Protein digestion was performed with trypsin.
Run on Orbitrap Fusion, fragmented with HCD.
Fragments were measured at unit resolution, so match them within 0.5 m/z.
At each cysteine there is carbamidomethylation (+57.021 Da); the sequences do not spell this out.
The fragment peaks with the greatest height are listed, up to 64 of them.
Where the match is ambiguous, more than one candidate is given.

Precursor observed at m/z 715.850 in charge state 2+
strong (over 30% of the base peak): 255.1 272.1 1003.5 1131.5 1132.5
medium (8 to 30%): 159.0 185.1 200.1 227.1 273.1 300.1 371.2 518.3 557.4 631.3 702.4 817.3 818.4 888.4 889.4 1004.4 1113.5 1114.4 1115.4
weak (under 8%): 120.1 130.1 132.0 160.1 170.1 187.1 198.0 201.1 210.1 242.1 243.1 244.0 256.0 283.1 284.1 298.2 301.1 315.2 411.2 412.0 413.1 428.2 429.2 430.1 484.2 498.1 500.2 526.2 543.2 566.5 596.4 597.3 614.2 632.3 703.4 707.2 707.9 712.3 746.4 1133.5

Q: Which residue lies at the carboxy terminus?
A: The residue is arginine (R).

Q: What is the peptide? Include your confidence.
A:
1. WIQDADALFGER[Label:13C(6)15N(4)] | 99%

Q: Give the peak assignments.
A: {"imm. F": 120.1, "y1": 185.1, "a2": 272.1, "b2": 300.1, "y3": 371.2, "b3-NH3": 411.2, "b3": 428.2, "y4-H2O": 500.2, "y4": 518.3, "b4-NH3": 526.2, "b4": 543.2, "y10-H2O++": 557.4, "b5-H2O": 596.4, "b5-NH3": 597.3, "y5": 631.3, "y5 iso1": 632.3, "y6": 702.4, "y6 iso1": 703.4, "b6-NH3": 712.3, "y7": 817.3, "y7 iso1": 818.4, "y8": 888.4, "y8 iso1": 889.4, "y9": 1003.5, "y9 iso1": 1004.4, "y10-H2O": 1113.5, "y10-NH3": 1114.4, "y10-NH3 iso1": 1115.4, "y10": 1131.5, "y10 iso1": 1132.5}

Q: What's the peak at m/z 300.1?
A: The signal at m/z 300.1 is annotated b2: the first 2 residues (WI), charge 1+.

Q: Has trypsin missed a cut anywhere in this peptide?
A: It has none.